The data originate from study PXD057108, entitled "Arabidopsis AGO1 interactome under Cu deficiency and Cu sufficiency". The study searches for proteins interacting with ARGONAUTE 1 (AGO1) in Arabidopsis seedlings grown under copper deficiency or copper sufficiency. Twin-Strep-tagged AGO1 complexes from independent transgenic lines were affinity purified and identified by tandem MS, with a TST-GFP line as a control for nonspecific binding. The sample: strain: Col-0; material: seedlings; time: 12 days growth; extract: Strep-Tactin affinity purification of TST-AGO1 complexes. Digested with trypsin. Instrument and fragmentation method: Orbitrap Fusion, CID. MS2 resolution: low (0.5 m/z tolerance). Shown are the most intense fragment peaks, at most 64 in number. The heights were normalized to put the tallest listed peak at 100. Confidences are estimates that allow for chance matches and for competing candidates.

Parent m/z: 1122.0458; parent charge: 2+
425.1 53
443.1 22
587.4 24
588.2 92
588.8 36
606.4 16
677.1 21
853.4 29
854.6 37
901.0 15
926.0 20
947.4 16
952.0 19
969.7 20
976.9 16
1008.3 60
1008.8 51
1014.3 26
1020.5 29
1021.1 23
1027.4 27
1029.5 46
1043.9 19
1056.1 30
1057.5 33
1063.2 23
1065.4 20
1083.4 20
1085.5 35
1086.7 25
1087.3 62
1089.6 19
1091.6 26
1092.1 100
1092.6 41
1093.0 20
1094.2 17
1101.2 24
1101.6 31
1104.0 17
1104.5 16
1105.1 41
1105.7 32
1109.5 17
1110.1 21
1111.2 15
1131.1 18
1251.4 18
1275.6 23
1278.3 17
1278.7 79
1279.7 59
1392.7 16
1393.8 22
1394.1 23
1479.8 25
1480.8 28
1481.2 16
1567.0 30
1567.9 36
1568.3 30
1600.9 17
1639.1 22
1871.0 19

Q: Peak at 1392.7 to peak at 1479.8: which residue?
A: For a gap of 87.1, the match is serine (S), with residue mass 87.0.

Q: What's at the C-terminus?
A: K = lysine.

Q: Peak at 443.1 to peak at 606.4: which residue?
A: The spacing comes out at 163.3. That corresponds to tyrosine (Y), residue mass 163.1.

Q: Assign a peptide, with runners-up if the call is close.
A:
  [+42.0106]-ALDTYASSNPNDVHEDVLLK, 99%

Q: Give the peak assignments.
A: 425.1 (b4-H2O) | 443.1 (b4) | 587.4 (y5) | 588.2 (b5-H2O) | 606.4 (b5) | 677.1 (b6) | 853.4 (y7) | 901.0 (y16 2+) | 947.4 (b9-H2O) | 1008.8 (y18 2+) | 1278.7 (y11) | 1279.7 (y11 isotope) | 1392.7 (y12) | 1479.8 (y13) | 1480.8 (y13 isotope) | 1567.0 (y14) | 1567.9 (y14 isotope) | 1871.0 (b17)

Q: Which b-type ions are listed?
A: b4, b5, b6 and b17.

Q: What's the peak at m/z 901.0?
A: The peak at m/z 901.0 belongs to y16 2+, i.e. the last 16 residues (YASSNPNDVHEDVLLK), charge 2+.

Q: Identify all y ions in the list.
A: y5, y7, y11, y12, y13, y14, y16 and y18.

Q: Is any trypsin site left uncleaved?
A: None present.